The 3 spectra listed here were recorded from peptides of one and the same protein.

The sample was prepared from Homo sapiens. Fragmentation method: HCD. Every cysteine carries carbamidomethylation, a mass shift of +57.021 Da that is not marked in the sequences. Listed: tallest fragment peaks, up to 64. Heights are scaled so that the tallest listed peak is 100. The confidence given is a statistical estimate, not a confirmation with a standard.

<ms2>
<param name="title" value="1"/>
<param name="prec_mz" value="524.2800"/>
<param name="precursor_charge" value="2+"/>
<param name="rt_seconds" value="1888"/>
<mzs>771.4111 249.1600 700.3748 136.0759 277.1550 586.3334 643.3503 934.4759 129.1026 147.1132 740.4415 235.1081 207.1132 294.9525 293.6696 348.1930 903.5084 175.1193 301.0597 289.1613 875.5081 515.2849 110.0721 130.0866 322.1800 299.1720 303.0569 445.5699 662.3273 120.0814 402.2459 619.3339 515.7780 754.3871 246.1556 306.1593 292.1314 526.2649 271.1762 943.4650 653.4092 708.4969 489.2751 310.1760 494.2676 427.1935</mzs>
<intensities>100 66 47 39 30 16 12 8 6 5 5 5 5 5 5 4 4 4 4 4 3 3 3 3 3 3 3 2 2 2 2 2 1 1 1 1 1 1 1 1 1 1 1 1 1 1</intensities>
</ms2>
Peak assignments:
imm. Y	136.0759
y1	175.1193
int YA-28	207.1132
int YA	235.1081
y2	246.1556
a2	249.1600
b2	277.1550
int YAG	292.1314
y6^2+	293.6696
y7^2+	322.1800
b3	348.1930
y4	402.2459
y5	489.2751
y6	586.3334
y7	643.3503
y8	700.3748
y9-17	754.3871
y9	771.4111
y10	934.4759
First choice: LYAGGPSGVAR [strong]

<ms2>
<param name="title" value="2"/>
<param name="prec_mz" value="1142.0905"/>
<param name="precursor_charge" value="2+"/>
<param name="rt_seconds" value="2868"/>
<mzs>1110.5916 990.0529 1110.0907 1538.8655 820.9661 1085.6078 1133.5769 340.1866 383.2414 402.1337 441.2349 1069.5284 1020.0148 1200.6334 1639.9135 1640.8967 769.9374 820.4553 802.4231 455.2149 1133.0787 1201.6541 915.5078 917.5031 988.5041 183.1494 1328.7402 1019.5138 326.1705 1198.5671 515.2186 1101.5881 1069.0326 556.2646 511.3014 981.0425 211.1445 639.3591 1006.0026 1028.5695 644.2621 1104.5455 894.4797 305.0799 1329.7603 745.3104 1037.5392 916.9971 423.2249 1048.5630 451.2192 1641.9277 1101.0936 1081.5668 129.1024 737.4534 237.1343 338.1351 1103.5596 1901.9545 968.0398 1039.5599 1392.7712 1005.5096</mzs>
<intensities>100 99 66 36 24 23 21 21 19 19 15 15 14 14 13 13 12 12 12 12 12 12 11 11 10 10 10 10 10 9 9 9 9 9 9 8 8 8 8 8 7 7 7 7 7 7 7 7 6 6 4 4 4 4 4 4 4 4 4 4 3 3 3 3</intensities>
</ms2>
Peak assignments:
y1-18	129.1024
int PL-28	183.1494
int PL	211.1445
int HV	237.1343
b2	305.0799
int DPL	326.1705
b3-64	338.1351
int PLE	340.1866
y3	383.2414
b3	402.1337
int PLET	441.2349
b4-64	451.2192
int DPLE	455.2149
y4	511.3014
b4	515.2186
y5	639.3591
b5	644.2621
b6	745.3104
y13^2+	769.9374
y6	802.4231
y14^2+	820.4553
y7	915.5078
y17-18^2+	981.0425
y17^2+	990.0529
b17^2+	1019.5138
b17^2+ M+1	1020.0148
b18^2+	1069.0326
b18^2+ M+1	1069.5284
y9	1085.6078
p-64^2+	1110.0907
p-64^2+ M+1	1110.5916
p-18^2+	1133.0787
p-17^2+	1133.5769
b10	1198.5671
y10	1200.6334
y11	1328.7402
y13	1538.8655
y14	1639.9135
First choice: (+42.01)-M(+15.99)DPLETPIKDGILYQQHVK [very strong]

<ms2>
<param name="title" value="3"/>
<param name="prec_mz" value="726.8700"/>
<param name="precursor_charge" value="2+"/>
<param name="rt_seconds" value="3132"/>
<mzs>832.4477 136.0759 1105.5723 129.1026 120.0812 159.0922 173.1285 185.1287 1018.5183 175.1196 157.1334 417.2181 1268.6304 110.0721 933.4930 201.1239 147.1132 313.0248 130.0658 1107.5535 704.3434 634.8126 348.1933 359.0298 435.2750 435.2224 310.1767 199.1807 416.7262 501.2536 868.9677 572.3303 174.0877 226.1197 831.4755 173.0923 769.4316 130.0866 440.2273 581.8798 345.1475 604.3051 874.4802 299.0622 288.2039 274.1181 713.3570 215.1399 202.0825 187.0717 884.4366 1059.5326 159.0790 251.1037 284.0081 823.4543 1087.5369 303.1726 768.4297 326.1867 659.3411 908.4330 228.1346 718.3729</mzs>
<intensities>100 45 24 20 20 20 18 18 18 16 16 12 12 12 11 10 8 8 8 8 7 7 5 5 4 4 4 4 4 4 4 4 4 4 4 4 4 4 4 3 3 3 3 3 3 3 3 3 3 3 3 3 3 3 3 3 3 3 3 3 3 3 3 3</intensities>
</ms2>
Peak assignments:
imm. H	110.0721
imm. F	120.0812
imm. Y	136.0759
a2	157.1334
imm. W	159.0922
y1	175.1196
b2	185.1287
int YS	251.1037
int SW	274.1181
y2	288.2039
b3	348.1933
y6^2+	416.7262
b4-18	417.2181
b4	435.2224
y3	435.2750
y7-17^2+	501.2536
y4	572.3303
y9^2+	634.8126
p-17^2+	718.3729
y6	832.4477
y7	1018.5183
y8-18	1087.5369
y8	1105.5723
y9	1268.6304
First choice: ALYSWPYHFLR [strong]

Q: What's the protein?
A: Docking protein 3 (DOK3, Q7L591).

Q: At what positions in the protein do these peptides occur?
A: MDPLETPIKDGILYQQHVK (57-75), LYAGGPSGVAR (88-98), ALYSWPYHFLR (255-265).

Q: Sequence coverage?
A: Covered residues: 41/496 (8%).